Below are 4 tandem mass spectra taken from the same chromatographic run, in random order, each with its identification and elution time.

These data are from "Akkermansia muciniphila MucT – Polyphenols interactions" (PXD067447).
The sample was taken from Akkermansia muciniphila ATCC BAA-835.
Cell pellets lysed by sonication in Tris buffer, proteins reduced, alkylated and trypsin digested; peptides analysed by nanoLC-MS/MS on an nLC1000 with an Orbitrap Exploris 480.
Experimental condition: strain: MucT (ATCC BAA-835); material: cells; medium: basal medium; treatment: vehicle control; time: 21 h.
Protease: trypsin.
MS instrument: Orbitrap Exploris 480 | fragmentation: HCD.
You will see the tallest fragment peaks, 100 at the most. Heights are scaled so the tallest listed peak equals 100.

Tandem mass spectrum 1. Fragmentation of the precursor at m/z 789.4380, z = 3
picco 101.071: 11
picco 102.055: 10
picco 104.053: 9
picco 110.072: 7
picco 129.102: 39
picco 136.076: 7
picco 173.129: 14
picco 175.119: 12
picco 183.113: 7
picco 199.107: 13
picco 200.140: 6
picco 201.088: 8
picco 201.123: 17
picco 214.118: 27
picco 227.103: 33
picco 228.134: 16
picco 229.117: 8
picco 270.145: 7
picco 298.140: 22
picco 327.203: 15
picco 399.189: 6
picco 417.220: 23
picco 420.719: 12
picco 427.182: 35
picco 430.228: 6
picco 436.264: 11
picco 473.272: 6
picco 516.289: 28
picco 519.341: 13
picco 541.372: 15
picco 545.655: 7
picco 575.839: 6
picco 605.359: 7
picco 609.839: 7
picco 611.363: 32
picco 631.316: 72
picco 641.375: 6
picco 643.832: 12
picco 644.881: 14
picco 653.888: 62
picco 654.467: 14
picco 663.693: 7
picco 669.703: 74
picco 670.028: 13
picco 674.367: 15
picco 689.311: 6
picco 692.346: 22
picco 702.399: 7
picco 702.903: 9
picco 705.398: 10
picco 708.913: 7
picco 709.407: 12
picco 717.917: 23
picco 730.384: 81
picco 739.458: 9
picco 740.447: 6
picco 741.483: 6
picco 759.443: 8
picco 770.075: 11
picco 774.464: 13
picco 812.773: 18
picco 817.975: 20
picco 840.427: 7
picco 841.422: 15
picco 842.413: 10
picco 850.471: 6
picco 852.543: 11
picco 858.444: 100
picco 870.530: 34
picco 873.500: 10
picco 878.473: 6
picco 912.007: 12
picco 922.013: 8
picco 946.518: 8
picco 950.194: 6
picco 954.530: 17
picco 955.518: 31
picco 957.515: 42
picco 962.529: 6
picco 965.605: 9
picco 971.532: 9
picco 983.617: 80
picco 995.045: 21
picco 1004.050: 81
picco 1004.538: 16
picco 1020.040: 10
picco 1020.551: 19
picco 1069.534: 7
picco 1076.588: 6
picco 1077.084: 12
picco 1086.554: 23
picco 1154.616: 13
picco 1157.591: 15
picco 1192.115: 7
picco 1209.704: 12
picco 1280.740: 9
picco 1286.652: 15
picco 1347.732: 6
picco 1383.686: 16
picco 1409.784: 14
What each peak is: 175.119 -> y1+ +R | 417.220 -> y3+ +NQ | 516.289 -> y4+ +V | 631.316 -> y5+ +D | 730.384 -> y6+ +V | 858.444 -> y7+ +Q | 957.515 -> y8+ +V | 1086.554 -> y9+ +E | 1157.591 -> y10+ +A | 1383.686 -> y12+ +PE | 692.346 -> y12++ | 541.372 -> b5+ | 741.483 -> b7+ +IS | 870.530 -> b8+ +E | 983.617 -> b9+ +L | 1209.704 -> b11+ +PE | 605.359 -> b11++ | 1280.740 -> b12+ +A | 1409.784 -> b13+ +E | 705.398 -> b13++ | 840.427 -> y7-H2O+ | 841.422 -> y7-NH3+ | 420.719 -> y7-H2O++ | 1069.534 -> y9-NH3+ | 965.605 -> b9-H2O+ | 173.129 -> internal SI-CO | 183.113 -> internal SI-H2O | 199.107 -> internal PE-CO | 200.140 -> internal VQ-CO | 201.088 -> internal EA | 201.123 -> internal SI | 214.118 -> internal VN | 227.103 -> internal PE | 228.134 -> internal VQ | 229.117 -> internal EV | 298.140 -> internal PEA | 327.203 -> internal VQV | 427.182 -> internal PEAE | 101.071 -> imm. Q | 102.055 -> imm. E
Hits: {"KLVSIISELPEAEVQVDVNQR": 0.99}
RT: 35.9 min

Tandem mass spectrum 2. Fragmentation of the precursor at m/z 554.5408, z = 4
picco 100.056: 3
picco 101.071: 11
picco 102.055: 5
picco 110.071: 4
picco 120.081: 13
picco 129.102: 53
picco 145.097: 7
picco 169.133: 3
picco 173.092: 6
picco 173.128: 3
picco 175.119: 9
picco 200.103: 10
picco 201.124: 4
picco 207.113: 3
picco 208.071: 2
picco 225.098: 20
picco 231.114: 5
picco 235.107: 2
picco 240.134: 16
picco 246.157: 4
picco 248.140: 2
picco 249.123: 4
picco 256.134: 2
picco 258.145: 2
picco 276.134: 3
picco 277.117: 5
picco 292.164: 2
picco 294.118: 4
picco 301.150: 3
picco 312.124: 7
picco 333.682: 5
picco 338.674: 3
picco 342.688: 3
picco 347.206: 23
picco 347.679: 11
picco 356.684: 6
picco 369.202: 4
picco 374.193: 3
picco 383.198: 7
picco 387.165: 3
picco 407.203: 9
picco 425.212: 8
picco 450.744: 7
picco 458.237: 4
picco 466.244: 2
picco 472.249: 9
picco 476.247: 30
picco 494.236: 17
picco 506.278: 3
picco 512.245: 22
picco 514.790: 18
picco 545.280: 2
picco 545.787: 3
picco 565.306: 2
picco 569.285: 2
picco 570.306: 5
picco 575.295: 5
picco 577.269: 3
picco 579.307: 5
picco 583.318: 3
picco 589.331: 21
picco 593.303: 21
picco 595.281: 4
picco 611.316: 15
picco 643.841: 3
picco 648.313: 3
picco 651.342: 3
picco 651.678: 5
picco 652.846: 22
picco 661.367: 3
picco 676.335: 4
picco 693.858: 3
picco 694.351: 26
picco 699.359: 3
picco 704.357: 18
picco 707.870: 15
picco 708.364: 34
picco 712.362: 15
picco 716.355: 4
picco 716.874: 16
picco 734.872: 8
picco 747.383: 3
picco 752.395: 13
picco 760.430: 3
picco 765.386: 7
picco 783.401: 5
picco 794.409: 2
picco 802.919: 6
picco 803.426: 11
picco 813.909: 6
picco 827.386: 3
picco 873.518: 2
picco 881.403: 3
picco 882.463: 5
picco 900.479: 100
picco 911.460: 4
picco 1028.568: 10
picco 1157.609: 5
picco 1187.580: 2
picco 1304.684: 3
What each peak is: 175.119 -> y1+ +R | 246.157 -> y2+ +A | 347.206 -> y3+ +T | 476.247 -> y4+ +E | 589.331 -> y5+ +L | 704.357 -> y6+ +D | 803.426 -> y7+ +V | 900.479 -> y8+ +P | 450.744 -> y8++ | 1028.568 -> y9+ +K | 514.790 -> y9++ | 1157.609 -> y10+ +E | 579.307 -> y10++ | 1304.684 -> y11+ +F | 652.846 -> y11++ | 716.874 -> y12++ +Q | 752.395 -> y13++ +A | 802.919 -> y14++ +T | 225.098 -> b2+ +SH | 425.212 -> b4+ +SI | 512.245 -> b5+ +S | 611.316 -> b6+ +V | 712.362 -> b7+ +T | 356.684 -> b7++ | 783.401 -> b8+ +A | 911.460 -> b9+ +Q | 1187.580 -> b11+ +FE | 813.909 -> b15++ | 458.237 -> y4-H2O+ | 882.463 -> y8-H2O+ | 506.278 -> y9-NH3++ | 570.306 -> y10-H2O++ | 643.841 -> y11-H2O++ | 707.870 -> y12-H2O++ | 708.364 -> y12-NH3++ | 794.409 -> y14-NH3++ | 294.118 -> b3-H2O+ | 407.203 -> b4-H2O+ | 494.236 -> b5-H2O+ | 593.303 -> b6-H2O+ | 694.351 -> b7-H2O+ | 347.679 -> b7-H2O++ | 765.386 -> b8-H2O+ | 383.198 -> b8-H2O++ | 747.383 -> b14-H2O++ | 583.318 -> a6+ | 145.097 -> internal TA-CO | 173.092 -> internal TA | 173.128 -> internal SI-CO | 200.103 -> internal AQ | 201.124 -> internal SI | 240.134 -> internal EK-H2O | 248.140 -> internal QF-CO | 249.123 -> internal FE-CO | 258.145 -> internal EK | 276.134 -> internal QF | 277.117 -> internal FE | 301.150 -> internal TAQ | 101.071 -> imm. Q | 102.055 -> imm. E | 110.071 -> imm. H | 120.081 -> imm. F
Hits: {"SHSISVTAQFEKPVDLETAR": 0.99}
RT: 25.6 min

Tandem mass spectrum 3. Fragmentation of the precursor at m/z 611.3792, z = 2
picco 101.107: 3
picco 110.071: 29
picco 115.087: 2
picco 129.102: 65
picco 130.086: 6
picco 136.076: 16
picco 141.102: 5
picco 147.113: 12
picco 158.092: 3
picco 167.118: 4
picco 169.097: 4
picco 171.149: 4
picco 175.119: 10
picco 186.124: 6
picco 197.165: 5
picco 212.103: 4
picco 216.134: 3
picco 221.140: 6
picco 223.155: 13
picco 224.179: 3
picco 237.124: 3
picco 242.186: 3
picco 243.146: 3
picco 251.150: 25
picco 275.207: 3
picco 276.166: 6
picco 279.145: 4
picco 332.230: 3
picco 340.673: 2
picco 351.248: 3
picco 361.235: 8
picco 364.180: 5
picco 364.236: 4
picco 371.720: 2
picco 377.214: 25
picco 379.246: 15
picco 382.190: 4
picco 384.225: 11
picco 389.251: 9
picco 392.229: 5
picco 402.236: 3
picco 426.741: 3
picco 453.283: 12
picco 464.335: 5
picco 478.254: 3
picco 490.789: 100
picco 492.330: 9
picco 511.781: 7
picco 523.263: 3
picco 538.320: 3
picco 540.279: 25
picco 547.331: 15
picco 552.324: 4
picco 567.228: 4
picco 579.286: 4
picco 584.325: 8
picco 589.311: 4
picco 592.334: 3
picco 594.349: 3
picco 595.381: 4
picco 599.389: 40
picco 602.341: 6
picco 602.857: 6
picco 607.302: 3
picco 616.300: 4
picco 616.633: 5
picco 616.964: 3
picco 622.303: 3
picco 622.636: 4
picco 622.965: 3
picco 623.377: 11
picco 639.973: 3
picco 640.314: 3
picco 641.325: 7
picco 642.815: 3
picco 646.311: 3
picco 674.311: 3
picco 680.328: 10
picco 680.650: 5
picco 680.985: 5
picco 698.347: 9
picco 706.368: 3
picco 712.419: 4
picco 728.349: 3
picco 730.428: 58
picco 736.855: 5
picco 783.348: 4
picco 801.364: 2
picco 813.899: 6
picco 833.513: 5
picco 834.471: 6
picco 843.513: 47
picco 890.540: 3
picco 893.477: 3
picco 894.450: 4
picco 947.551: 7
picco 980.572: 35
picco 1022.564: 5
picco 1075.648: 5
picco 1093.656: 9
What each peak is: 147.113 -> y1+ +K | 275.207 -> y2+ +K | 332.230 -> y3+ +G | 389.251 -> y4+ +G | 599.389 -> y6+ +PI | 730.428 -> y7+ +M | 843.513 -> y8+ +I | 980.572 -> y9+ +H | 490.789 -> y9++ | 1093.656 -> y10+ +I | 547.331 -> y10++ | 242.186 -> b2+ +KI | 379.246 -> b3+ +H | 492.330 -> b4+ +I | 833.513 -> b7+ +MPI | 947.551 -> b9+ +GG | 1075.648 -> b10+ +K | 129.102 -> y1-H2O+ | 130.086 -> y1-NH3+ | 224.179 -> b2-H2O+ | 361.235 -> b3-H2O+ | 101.107 -> a1+ | 351.248 -> a3+ | 464.335 -> a4+ | 186.124 -> internal GK | 223.155 -> internal IH-CO | 243.146 -> internal GGK | 251.150 -> internal IH | 364.236 -> internal IHI | 382.190 -> internal HIM | 453.283 -> internal PIGGK | 110.071 -> imm. H
Hits: {"KIHIMPIGGKK": 0.99}
Likely interfering peptide: APKLRKCQNCGSSTPGHTACPNCGTYTTR/5 at m/z 611.29, with 169.097 -> b2+ | 175.119 -> y1+ | 276.166 -> y2+ | 377.214 -> y3+ | 540.279 -> y4+ | 641.325 -> y5+ | 698.347 -> y6+
RT: 11.2 min

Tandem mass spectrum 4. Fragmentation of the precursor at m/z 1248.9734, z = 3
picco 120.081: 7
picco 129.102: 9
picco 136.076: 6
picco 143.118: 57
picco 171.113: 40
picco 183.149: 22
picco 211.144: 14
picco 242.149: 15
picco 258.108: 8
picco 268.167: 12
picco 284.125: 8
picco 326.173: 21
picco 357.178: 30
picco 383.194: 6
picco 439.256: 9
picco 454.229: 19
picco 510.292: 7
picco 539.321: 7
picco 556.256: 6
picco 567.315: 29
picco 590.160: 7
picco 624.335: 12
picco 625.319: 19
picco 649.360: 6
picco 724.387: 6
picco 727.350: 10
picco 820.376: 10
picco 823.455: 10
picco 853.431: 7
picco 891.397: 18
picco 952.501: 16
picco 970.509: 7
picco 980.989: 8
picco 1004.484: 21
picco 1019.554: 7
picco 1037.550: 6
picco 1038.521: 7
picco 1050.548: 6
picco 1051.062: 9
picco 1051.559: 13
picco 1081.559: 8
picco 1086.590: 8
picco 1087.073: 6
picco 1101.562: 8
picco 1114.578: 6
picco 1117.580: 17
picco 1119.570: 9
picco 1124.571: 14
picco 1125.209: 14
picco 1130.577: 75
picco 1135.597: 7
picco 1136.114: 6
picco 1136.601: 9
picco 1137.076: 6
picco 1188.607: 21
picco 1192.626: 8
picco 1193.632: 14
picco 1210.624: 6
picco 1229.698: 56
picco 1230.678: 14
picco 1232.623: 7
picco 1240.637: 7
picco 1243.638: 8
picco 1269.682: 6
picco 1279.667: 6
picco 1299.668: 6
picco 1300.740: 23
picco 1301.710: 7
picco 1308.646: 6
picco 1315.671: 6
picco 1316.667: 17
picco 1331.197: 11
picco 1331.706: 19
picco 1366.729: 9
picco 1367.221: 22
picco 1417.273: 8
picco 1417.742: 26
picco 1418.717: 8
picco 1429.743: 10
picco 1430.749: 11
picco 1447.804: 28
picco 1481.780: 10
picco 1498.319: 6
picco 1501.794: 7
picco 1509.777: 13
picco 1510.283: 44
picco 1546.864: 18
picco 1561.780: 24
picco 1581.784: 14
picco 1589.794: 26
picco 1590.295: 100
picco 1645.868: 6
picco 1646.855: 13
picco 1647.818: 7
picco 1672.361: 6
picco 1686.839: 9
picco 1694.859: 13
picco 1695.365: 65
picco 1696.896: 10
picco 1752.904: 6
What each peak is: 820.376 -> y6+ | 891.397 -> y7+ +A | 1004.484 -> y8+ +I | 1117.580 -> y9+ +I | 1188.607 -> y10+ +A | 1316.667 -> y11+ +Q | 1429.743 -> y12+ +I | 1192.626 -> y21++ | 1331.197 -> y23++ +YN | 1366.729 -> y24++ +A | 1509.777 -> y27++ +GQT | 1589.794 -> y29++ +GC | 1694.859 -> y31++ +PI | 171.113 -> b2+ +GI | 242.149 -> b3+ +A | 357.178 -> b4+ +D | 454.229 -> b5+ +P | 567.315 -> b6+ +I | 624.335 -> b7+ +G | 727.350 -> b8+ +C | 258.108 -> y2-H2O+ | 1240.637 -> y22-H2O++ | 143.118 -> a2+ | 539.321 -> a6+ | 268.167 -> internal PIG | 284.125 -> internal ADP | 326.173 -> internal DPI | 383.194 -> internal DPIG | 556.256 -> internal PIGCGQ | 136.076 -> imm. Y | 1331.706 -> y23++ isotope | 1367.221 -> y24++ isotope | 1430.749 -> y12+ isotope | 1510.283 -> y27++ isotope
Hits: {"GIADPIGCGQTAYNNVARQLTTAIQAIIARMEQQE": 0.99}
RT: 57.0 min